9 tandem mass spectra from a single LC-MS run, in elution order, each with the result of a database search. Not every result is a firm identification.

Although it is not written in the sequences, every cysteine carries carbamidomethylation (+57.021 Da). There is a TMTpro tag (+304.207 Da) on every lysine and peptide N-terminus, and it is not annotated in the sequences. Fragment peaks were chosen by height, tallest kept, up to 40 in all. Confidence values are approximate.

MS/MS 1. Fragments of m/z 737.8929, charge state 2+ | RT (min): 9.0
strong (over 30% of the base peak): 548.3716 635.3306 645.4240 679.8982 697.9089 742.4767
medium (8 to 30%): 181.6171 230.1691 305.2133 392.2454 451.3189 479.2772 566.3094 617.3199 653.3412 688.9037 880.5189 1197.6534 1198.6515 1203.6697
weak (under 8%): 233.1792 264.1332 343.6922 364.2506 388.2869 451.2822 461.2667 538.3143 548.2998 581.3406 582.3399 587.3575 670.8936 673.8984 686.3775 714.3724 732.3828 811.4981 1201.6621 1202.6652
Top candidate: SSSS[Phospho]PPPK
How sure: 99%
Bond coverage: 7 of 7; Protein's organism: Homo sapiens; Measured neutral mass: 1473.771 Da
Labelled peaks: {"305.2133": "whole tag", "364.2506": "a_1", "392.2454": "b_1", "451.2822": "a_2", "451.3189": "y_1", "461.2667": "b_2-H2O", "479.2772": "b_2", "538.3143": "a_3", "548.2998": "b_3-H2O", "548.3716": "y_2", "566.3094": "b_3", "635.3306": "b_4-H3PO4", "645.4240": "y_3", "688.9037": "precursor-H3PO4++", "732.3828": "b_5-H3PO4", "742.4767": "y_4", "811.4981": "y_5-H3PO4"}

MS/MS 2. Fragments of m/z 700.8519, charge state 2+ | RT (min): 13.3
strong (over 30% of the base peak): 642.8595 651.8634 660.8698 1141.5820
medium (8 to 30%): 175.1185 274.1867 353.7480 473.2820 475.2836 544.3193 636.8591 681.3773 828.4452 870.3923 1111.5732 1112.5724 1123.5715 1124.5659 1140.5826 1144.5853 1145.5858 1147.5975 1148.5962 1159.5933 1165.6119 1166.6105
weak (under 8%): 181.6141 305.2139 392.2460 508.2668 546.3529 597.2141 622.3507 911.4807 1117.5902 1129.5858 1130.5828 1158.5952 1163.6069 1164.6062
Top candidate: ST[Phospho]FHAGQLR
How sure: 98%
Bond coverage: 6 of 8; Protein's organism: Homo sapiens; Measured neutral mass: 1399.689 Da
Labelled peaks: {"175.1185": "y_1", "305.2139": "whole tag", "392.2460": "b_1", "473.2820": "y_4", "475.2836": "b_2-H3PO4", "508.2668": "b_7-H3PO4++", "544.3193": "y_5", "622.3507": "b_3-H3PO4", "651.8634": "precursor-H3PO4++", "681.3773": "y_6", "828.4452": "y_7", "911.4807": "y_8-H3PO4"}

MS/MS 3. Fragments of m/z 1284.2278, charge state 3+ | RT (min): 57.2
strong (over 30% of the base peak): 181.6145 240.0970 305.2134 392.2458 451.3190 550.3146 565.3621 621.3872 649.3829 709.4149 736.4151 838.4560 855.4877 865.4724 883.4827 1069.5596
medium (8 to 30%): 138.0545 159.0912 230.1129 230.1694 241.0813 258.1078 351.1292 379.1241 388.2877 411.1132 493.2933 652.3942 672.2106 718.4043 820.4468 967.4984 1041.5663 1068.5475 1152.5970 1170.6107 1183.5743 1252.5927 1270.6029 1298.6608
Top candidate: STGVSFWTQDS[Phospho]DENEQEQQSDTEEGSNK
How sure: 75%
Alternatives: STGVSFWTQDSDENEQEQQS[Phospho]DTEEGSNK (prob. 25%)
Protein's organism: Homo sapiens; Measured neutral mass: 3849.662 Da
Labelled peaks for the first candidate: {"159.0912": "imm W", "230.1129": "internal TQ", "240.0970": "internal EQ-H2O", "258.1078": "internal EQ", "305.2134": "whole tag", "392.2458": "b_1", "451.3190": "y_1", "493.2933": "b_2", "550.3146": "b_3", "565.3621": "y_2", "621.3872": "a_4", "649.3829": "b_4", "652.3942": "y_3", "709.4149": "y_4", "718.4043": "b_5-H2O", "736.4151": "b_5", "820.4468": "y_5-H2O", "838.4560": "y_5", "855.4877": "a_6", "865.4724": "b_6-H2O", "883.4827": "b_6", "967.4984": "y_6", "1041.5663": "a_7", "1068.5475": "y_7", "1069.5596": "b_7", "1152.5970": "b_8-H2O", "1170.6107": "b_8", "1183.5743": "y_8", "1252.5927": "y_9-H2O", "1270.6029": "y_9", "1298.6608": "b_9"}

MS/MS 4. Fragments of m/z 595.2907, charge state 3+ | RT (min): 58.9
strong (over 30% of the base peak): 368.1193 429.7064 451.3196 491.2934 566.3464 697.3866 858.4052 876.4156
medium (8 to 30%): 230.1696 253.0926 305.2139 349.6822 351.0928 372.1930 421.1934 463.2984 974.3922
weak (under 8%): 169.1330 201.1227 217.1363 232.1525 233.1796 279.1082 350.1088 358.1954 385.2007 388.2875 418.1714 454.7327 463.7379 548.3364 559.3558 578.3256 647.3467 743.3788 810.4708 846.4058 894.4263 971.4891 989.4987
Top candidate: WSS[Phospho]NDLMDK
How sure: 95%
Bond coverage: 6 of 8; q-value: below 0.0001; Protein's organism: Homo sapiens; Measured neutral mass: 1782.850 Da
Labelled peaks: {"305.2139": "whole tag", "451.3196": "y_1", "463.2984": "a_1", "491.2934": "b_1", "548.3364": "y_2-H2O", "566.3464": "y_2", "578.3256": "b_2", "647.3467": "b_3-H3PO4", "697.3866": "y_3", "810.4708": "y_4", "876.4156": "b_5-H3PO4", "974.3922": "b_5", "989.4987": "b_6-H3PO4"}

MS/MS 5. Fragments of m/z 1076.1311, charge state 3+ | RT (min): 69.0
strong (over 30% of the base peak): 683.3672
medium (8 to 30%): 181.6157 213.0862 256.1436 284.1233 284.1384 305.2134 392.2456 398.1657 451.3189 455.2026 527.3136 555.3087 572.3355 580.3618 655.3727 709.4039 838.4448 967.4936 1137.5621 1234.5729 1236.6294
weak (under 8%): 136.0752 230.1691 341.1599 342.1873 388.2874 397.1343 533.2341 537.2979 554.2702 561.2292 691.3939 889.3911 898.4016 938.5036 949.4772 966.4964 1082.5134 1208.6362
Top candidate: SYQPWGNVPDANYT[Phospho]S[Phospho]DEEEEK
How sure: 40%
Alternatives: SYQPWGNVPDANY[Phospho]TS[Phospho]DEEEEK (prob. 40%); SYQPWGNVPDANY[Phospho]T[Phospho]SDEEEEK (prob. 20%)
Protein's organism: Homo sapiens; Measured neutral mass: 3225.371 Da
Labelled peaks for the first candidate: {"136.0752": "imm Y", "213.0862": "internal PD", "256.1436": "internal PW-CO", "284.1233": "internal PDA", "284.1384": "internal PW", "305.2134": "whole tag", "341.1599": "internal PWG", "392.2456": "b_1", "398.1657": "internal PDAN", "451.3189": "y_1", "455.2026": "internal PWGN", "527.3136": "a_2", "537.2979": "b_2-H2O", "554.2702": "internal PWGNV", "555.3087": "b_2", "561.2292": "internal PDANY", "580.3618": "y_2", "655.3727": "a_3", "683.3672": "b_3", "691.3939": "y_3-H2O", "709.4039": "y_3", "838.4448": "y_4", "938.5036": "a_5", "949.4772": "b_5-NH3", "966.4964": "b_5", "967.4936": "y_5", "1082.5134": "y_6", "1137.5621": "b_7", "1208.6362": "a_8", "1236.6294": "b_8"}

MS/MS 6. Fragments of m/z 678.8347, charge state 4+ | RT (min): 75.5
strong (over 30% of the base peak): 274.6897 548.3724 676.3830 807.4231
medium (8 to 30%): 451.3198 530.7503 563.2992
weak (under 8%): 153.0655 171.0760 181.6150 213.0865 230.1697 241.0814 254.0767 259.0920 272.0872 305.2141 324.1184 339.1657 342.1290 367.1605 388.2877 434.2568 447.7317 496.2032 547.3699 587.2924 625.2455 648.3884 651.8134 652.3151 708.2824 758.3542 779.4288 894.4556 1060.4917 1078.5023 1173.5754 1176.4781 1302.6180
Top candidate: EELMSS[Phospho]DLEETAGSTSIPK
How sure: 65%
Alternatives: EELMSSDLEETAGSTS[Phospho]IPK (prob. 5%); EELMSSDLEETAGS[Phospho]TSIPK (prob. 5%); EELMSSDLEETAGST[Phospho]SIPK (prob. 5%)
Protein's organism: Homo sapiens; Measured neutral mass: 2711.310 Da
Labelled peaks for the first candidate: {"241.0814": "internal EE-H2O", "259.0920": "internal EE", "274.6897": "y_2++", "305.2141": "whole tag", "434.2568": "b_1", "451.3198": "y_1", "548.3724": "y_2", "563.2992": "b_2", "648.3884": "a_3", "676.3830": "b_3", "779.4288": "a_4", "807.4231": "b_4", "894.4556": "b_5", "1078.5023": "b_7-H3PO4", "1176.4781": "b_7"}

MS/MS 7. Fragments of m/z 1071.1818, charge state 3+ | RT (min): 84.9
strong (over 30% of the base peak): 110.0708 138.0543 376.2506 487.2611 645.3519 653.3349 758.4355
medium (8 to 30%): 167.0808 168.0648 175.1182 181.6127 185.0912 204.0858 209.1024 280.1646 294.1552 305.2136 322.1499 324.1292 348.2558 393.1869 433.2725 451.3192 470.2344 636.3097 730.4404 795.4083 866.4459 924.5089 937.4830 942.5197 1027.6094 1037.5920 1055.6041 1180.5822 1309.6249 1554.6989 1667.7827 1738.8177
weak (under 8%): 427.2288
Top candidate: AGPDLPSLPSHALEDEGWAAAAPS[Phospho]PGSAR
How sure: 99%
Bond coverage: 8 of 28; Protein's organism: Homo sapiens; Measured neutral mass: 3210.524 Da
Labelled peaks: {"110.0708": "imm H", "167.0808": "internal PS-H2O", "175.1182": "y_1", "185.0912": "internal PS", "209.1024": "internal HA", "305.2136": "whole tag", "322.1499": "internal PSH", "348.2558": "a_1", "376.2506": "b_1", "393.1869": "internal PSHA", "433.2725": "b_2", "470.2344": "y_5-NH3", "487.2611": "y_5", "645.3519": "b_4", "653.3349": "y_7-H3PO4", "730.4404": "a_5", "758.4355": "b_5", "795.4083": "y_9-H3PO4", "866.4459": "y_10-H3PO4", "924.5089": "b_7-H2O", "937.4830": "y_11-H3PO4", "942.5197": "b_7", "1027.6094": "a_8", "1037.5920": "b_8-H2O", "1055.6041": "b_8", "1180.5822": "y_13-H3PO4", "1309.6249": "y_14-H3PO4"}

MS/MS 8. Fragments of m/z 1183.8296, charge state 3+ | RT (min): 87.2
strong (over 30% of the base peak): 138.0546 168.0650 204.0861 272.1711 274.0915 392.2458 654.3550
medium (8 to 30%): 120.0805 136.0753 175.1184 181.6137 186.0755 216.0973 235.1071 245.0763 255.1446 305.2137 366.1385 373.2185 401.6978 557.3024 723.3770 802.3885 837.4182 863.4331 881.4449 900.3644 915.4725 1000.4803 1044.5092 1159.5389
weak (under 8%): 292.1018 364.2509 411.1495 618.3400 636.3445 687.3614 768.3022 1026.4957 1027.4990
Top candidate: SPES[Phospho]DLEDFSDETNTENLYGTS[Phospho]PPSTPR
How sure: 98%
Bond coverage: 8 of 27; Protein's organism: Homo sapiens; Measured neutral mass: 3548.467 Da
Labelled peaks: {"120.0805": "imm F", "136.0753": "imm Y", "175.1184": "y_1", "216.0973": "internal TN", "235.1071": "internal FS", "245.0763": "internal ED", "255.1446": "y_2-NH3", "272.1711": "y_2", "305.2137": "whole tag", "364.2509": "a_1", "373.2185": "y_3", "392.2458": "b_1", "557.3024": "y_5", "618.3400": "b_3", "636.3445": "y_6-H2O", "654.3550": "y_6", "687.3614": "b_4-H3PO4", "723.3770": "y_7-H3PO4", "802.3885": "b_5-H3PO4", "881.4449": "y_9-H3PO4", "900.3644": "b_5", "915.4725": "b_6-H3PO4", "1044.5092": "b_7-H3PO4", "1159.5389": "b_8-H3PO4"}

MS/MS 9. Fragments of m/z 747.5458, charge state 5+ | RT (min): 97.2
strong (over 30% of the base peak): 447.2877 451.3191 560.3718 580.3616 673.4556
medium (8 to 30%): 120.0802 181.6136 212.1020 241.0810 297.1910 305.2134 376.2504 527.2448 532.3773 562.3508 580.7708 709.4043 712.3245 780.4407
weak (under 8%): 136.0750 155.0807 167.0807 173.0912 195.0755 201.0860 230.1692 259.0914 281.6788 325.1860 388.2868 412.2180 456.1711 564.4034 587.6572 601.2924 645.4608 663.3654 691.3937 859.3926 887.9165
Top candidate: AALIPGGLSDGQFYS[Phospho]PPESEAGS[Phospho]EEAEEK
How sure: 25%
Alternatives: AALIPGGLSDGQFYS[Phospho]PPES[Phospho]EAGSEEAEEK (prob. 20%); AALIPGGLS[Phospho]DGQFYS[Phospho]PPESEAGSEEAEEK (prob. 15%); AALIPGGLS[Phospho]DGQFYSPPESEAGS[Phospho]EEAEEK (prob. 10%)
Measured neutral mass: 3732.693 Da
Labelled peaks for the first candidate: {"120.0802": "imm F", "136.0750": "imm Y", "155.0807": "internal PG", "173.0912": "internal EA-CO", "201.0860": "internal EA", "212.1020": "internal PGG", "241.0810": "internal EE-H2O", "259.0914": "internal EE", "281.6788": "y_2-H2O++", "305.2134": "whole tag", "325.1860": "internal IPGG", "376.2504": "b_1", "412.2180": "internal PGGLS", "447.2877": "b_2", "451.3191": "y_1", "527.2448": "internal PGGLSD", "532.3773": "a_3", "560.3718": "b_3", "562.3508": "y_2-H2O", "580.3616": "y_2", "645.4608": "a_4", "673.4556": "b_4", "691.3937": "y_3-H2O", "709.4043": "y_3", "780.4407": "y_4", "887.9165": "y_14-H3PO4++"}

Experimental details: Taxonomy: Homo sapiens. Urea lysis, reduction/alkylation, LysC/trypsin digestion, TMT16 labelling, pooling, Fe-NTA phosphopeptide enrichment, StageTip desalting; hrMS2 on Orbitrap Eclipse (flow-through fractionated by basic reverse phase for RTS-SPS-MS3). Experimental condition: strain: RPE1; material: cells; tmt mix: wild type and Cdh1 mutant, barasertib and untreated. Peptides were generated by digestion with trypsin. Mass spectrometer Orbitrap Eclipse, fragmentation HCD.